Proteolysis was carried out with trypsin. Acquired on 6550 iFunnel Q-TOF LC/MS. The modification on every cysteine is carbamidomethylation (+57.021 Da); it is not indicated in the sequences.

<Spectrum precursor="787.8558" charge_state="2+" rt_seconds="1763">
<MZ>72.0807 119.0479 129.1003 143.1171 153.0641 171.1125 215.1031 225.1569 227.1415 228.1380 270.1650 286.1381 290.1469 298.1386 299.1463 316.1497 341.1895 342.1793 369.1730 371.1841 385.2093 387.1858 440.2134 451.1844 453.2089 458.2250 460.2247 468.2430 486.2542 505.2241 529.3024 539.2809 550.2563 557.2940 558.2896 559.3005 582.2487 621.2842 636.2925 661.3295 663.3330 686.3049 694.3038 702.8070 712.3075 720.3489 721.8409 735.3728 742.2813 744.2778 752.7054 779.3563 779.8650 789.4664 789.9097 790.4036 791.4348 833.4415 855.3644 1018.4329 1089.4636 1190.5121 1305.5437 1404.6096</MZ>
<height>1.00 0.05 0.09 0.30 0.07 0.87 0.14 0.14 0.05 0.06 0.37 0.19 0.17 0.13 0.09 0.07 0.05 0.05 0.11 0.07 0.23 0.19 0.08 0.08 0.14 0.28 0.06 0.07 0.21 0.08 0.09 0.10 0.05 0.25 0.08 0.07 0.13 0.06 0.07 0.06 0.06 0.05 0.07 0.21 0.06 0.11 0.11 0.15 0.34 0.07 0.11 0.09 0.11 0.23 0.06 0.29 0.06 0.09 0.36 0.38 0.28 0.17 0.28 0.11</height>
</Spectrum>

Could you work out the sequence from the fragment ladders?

The precursor's neutral mass is 1573.697 Da, given m/z 787.8558 and charge 2+.

y ladder from the C-terminus, baseline water + proton = 19.018:
y2 290.1469: +271.1291 = a gap consistent with D + R
y3 453.2089: +163.0620 = Y
y4 582.2487: +129.0398 = E
y5 742.2813: +160.0326 = C(+57.02)
y6 855.3644: +113.0831 = L/I
y7 1018.4329: +163.0685 = Y
y8 1089.4636: +71.0307 = A
y9 1190.5121: +101.0485 = T
y10 1305.5437: +115.0316 = D
y11 1404.6096: +99.0659 = V
The gap from the last y ion to the whole peptide (MH+) is 170.09, which corresponds to a gap consistent with A + V, or G + L/I

We read the b series from the N-terminus, starting from a proton (1.007):
b2 171.1125: +170.1052 = a gap consistent with A + V, or G + L/I
b4 385.2093: +214.0968 = a gap consistent with D + V
b5 486.2542: +101.0449 = T
b6 557.2940: +71.0398 = A
b7 720.3489: +163.0549 = Y
b8 833.4415: +113.0926 = L/I

Putting the steps together: <170.1052>VDTAYLCEY<271.1291>. This is not a full sequence. Mass does not tell L from I, so L stands for either.

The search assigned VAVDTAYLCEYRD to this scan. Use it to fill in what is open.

170.1052 Da is VA, whose residues add up to 170.106.
271.1291 Da is RD, whose residues add up to 271.128.
The whole peptide comes to 1573.708 Da, against 1573.697 measured.

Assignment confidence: 99%
Assignments: imm(V) = 72.08, a2 = 143.12, b2 = 171.11, int. VD = 215.10, int. AVD = 286.14, y2 = 290.15, int. VDT-18 = 298.14, int. VDT = 316.15, b4 = 385.21, int. AVDT = 387.19, int. DTAY = 451.18, y3 = 453.21, b5-18 = 468.24, b5 = 486.25, b6-18 = 539.28, b6 = 557.29, y4 = 582.25, y11^2 = 702.81, b7 = 720.35, y5 = 742.28, precursor-17^2 = 779.36, precursor-17^2+i = 779.87, b8 = 833.44, y6 = 855.36, y7 = 1018.43, y8 = 1089.46, y9 = 1190.51, y10 = 1305.54, y11 = 1404.61